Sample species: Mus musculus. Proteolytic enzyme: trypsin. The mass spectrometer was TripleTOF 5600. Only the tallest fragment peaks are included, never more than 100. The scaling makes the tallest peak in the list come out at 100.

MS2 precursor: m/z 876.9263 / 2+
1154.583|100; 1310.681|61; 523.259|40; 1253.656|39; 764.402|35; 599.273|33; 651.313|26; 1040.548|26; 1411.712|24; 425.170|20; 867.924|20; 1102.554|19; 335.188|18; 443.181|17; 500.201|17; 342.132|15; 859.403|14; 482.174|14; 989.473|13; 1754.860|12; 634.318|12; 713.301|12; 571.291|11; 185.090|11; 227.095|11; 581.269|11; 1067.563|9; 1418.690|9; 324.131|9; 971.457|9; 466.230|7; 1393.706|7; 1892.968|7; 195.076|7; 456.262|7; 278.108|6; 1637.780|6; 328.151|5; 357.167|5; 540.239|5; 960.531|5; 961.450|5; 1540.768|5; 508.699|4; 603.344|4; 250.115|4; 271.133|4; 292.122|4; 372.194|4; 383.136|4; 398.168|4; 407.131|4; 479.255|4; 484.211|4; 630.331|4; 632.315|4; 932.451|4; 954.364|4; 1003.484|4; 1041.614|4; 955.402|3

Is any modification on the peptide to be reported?
None.

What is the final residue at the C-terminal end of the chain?
Lysine (K).

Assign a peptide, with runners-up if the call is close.
DPETGVNYLIQGMTSK - 0.99

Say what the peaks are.
y10+	1154.583
y12+	1310.681
y5+	523.259
y11+	1253.656
y7+	764.402
b6+	599.273
y6+	651.313
y9+	1040.548
y13+	1411.712
b4-H2O+	425.170
p-H2O++	867.924
b10+	1102.554
y3+	335.188
b4+	443.181
b5+	500.201
b3+	342.132
b9+	989.473
b7+	713.301
a2+	185.090
b13+	1418.690
b9-H2O+	971.457
y4+	466.230
y13-H2O+	1393.706
b2-H2O+	195.076
int PET	328.151
y14+	1540.768

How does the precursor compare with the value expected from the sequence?
Theoretical m/z = 876.9273, thus error = -1.1 ppm.

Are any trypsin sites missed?
No site was missed.

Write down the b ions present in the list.
b3, b4, b5, b6, b7, b9, b10 and b13.